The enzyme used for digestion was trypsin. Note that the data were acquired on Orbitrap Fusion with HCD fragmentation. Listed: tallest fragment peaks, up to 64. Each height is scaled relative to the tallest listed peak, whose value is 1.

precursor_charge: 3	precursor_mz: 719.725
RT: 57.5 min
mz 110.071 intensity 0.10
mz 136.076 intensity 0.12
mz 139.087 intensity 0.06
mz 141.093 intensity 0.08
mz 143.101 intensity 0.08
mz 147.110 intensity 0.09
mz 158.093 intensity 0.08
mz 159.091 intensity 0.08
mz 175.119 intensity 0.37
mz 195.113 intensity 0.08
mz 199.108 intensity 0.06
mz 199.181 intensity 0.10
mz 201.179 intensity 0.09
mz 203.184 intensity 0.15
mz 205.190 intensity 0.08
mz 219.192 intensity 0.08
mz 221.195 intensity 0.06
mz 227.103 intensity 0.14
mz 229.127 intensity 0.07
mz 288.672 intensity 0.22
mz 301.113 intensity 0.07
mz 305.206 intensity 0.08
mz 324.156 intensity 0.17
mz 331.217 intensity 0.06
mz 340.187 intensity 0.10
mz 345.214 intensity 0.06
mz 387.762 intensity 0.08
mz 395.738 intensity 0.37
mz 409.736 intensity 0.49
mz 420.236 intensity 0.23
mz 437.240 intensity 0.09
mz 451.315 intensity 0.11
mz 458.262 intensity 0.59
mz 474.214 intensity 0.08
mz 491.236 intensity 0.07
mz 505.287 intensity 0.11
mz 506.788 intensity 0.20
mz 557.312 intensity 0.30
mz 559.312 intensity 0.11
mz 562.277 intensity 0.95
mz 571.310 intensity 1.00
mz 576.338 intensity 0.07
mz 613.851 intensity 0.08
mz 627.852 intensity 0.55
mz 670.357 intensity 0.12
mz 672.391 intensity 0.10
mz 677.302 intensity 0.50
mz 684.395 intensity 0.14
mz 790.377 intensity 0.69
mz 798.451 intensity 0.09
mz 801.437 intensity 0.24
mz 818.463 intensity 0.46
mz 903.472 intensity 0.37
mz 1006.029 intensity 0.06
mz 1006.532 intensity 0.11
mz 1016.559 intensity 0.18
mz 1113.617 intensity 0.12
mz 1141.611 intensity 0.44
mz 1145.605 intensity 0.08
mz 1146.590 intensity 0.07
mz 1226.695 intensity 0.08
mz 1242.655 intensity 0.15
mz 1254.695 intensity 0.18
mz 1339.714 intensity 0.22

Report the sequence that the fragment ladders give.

Precursor m/z 719.725 at 3+ works out to 2156.153 Da neutral mass.

Take water plus a proton (19.018) as the start and read the y series from the C-terminus:
y1 175.119: +156.101 = R
y? 491.236: +316.117 = possibly C(+57.02) + R
y? 562.277: +71.041 = A
y? 677.302: +115.025 = D
y? 790.377: +113.075 = L/I
y? 903.472: +113.095 = L/I
y? 1016.559: +113.087 = L/I
y? 1145.605: +129.046 = E
y? 1242.655: +97.050 = P
y? 1339.714: +97.059 = P
Subtracting the last y ion from MH+: 817.45 = an unassigned stretch

From the N-terminus, the b series, with one proton (1.007) as its origin:
b1 420.236: +419.229 = D with the terminal +304.21
b2 576.338: +156.102 = R
b4 818.463: +242.125 = possibly E + L/I
b? 1141.611: +323.148 = possibly H + W
b? 1254.695: +113.084 = L/I

Together the steps give [+304.2054]-DR(242.125 Da)PPELLLDA(316.117 Da)R, with each open stretch written as its mass. Each L may be isoleucine.

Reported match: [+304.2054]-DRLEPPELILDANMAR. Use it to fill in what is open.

242.125: LE, 242.127 by calculation
316.117: NMA, 316.121 by calculation
Peptide mass: 2156.157 Da (calculated).

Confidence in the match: 99%
Peak assignments: 571.310 [b7 2+] | 562.277 [y5] | 790.377 [y7] | 458.262 [b5 2+] | 627.852 [b8 2+] | 677.302 [y6] | 409.736 [b4 2+] | 818.463 [b4] | 1141.611 [b7] | 175.119 [y1] | 903.472 [y8] | 801.437 [b4-NH3] | 420.236 [b1] | 1339.714 [y12] | 288.672 [b2 2+] | 506.788 [b6 2+] | 1254.695 [b8] | 1016.559 [y9] | 324.156 [internal EPP] | 1242.655 [y11] | 684.395 [b9 2+] | 227.103 [internal EP] | 670.357 [y12 2+] | 1113.617 [a7] | 559.312 [b2-NH3] | 672.391 [b3-NH3] | 340.187 [internal LEP] | 437.240 [internal LEPP] | 798.451 [b11 2+] | 158.093 [y1-NH3] | 1145.605 [y10] | 195.113 [internal PP] | 474.214 [y4-NH3] | 1226.695 [a8] | 491.236 [y4] | 301.113 [internal DAN] | 229.127 [y2-NH3] | 576.338 [b2] | 199.108 [internal EP-CO] | 345.214 [b3 2+]